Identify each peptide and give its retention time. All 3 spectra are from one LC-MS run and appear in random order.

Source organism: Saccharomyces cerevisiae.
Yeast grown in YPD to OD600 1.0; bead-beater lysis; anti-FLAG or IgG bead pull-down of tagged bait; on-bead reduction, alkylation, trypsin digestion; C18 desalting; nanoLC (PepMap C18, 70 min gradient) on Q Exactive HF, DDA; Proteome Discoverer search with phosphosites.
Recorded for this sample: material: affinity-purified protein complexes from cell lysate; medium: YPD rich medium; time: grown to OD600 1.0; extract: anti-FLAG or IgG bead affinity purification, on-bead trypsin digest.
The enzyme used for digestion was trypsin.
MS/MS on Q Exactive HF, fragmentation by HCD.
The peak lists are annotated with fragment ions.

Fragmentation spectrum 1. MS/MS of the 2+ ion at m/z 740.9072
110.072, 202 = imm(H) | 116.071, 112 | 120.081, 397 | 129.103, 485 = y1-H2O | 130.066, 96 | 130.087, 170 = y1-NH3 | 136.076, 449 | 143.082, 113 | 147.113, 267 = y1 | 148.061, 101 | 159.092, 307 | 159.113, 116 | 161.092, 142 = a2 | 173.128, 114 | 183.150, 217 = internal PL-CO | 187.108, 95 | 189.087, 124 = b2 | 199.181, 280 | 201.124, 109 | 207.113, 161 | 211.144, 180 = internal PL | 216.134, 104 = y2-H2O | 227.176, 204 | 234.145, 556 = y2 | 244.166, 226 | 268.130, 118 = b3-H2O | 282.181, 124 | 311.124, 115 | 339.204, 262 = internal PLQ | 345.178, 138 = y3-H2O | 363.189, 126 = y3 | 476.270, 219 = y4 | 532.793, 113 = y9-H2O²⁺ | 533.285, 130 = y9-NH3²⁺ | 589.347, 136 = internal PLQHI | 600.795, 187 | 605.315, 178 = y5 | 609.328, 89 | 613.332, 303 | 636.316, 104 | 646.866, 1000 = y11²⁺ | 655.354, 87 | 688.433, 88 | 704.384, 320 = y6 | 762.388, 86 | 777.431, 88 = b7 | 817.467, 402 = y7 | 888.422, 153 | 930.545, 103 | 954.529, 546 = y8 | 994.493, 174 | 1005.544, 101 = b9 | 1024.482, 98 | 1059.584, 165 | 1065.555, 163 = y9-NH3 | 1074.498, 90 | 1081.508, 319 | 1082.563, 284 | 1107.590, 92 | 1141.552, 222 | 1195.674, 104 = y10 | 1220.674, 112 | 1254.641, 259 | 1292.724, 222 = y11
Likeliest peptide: STPLQHIVELESK
Probability: 99%
RT: 36.9 min

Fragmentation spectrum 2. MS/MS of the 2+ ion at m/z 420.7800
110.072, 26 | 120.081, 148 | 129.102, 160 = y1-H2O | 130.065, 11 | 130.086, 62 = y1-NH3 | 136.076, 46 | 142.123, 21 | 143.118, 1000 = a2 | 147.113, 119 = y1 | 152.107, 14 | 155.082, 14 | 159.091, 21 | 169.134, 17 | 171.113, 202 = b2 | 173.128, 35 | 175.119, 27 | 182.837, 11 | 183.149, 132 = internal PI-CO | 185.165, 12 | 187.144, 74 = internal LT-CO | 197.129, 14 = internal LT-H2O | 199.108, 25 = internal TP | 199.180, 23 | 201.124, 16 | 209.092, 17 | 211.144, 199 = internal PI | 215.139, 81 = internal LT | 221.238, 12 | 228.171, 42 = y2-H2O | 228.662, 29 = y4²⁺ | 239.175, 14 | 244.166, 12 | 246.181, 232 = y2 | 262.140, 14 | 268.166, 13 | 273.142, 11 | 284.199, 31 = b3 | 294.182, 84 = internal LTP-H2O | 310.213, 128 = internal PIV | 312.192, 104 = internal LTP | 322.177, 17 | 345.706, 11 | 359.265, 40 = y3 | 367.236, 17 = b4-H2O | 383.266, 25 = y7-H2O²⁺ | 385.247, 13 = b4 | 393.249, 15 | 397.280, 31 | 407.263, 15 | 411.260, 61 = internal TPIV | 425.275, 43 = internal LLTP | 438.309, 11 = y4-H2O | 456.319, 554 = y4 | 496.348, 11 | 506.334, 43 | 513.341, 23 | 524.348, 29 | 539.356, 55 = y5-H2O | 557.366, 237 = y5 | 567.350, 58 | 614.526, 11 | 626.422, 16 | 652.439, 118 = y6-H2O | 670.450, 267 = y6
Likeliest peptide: GLLTPIVK
Probability: 99%
RT: 32.4 min

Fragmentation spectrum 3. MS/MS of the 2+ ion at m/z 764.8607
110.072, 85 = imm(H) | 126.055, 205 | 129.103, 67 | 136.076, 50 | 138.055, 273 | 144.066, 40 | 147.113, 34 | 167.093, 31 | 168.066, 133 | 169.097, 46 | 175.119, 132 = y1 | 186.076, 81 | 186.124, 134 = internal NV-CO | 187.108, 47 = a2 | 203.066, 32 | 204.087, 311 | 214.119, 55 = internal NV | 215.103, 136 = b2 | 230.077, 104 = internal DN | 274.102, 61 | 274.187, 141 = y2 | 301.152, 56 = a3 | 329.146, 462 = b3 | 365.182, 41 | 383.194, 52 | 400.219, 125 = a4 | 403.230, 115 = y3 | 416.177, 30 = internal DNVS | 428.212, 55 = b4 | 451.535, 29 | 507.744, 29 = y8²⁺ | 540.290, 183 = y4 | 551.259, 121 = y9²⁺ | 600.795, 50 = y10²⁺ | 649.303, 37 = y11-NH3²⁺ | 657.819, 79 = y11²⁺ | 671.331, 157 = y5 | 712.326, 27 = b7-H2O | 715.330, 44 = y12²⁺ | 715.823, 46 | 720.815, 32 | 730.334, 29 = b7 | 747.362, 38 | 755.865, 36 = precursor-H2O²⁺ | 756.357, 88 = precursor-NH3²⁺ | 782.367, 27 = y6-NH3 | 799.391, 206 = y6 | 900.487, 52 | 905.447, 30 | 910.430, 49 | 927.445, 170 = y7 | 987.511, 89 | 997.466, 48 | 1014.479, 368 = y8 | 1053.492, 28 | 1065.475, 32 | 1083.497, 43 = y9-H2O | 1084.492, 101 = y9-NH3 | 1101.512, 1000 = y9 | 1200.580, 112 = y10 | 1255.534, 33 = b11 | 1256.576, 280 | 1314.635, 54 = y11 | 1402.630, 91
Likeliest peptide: VDNVSSQQMHEVR
Probability: 99%
RT: 11.2 min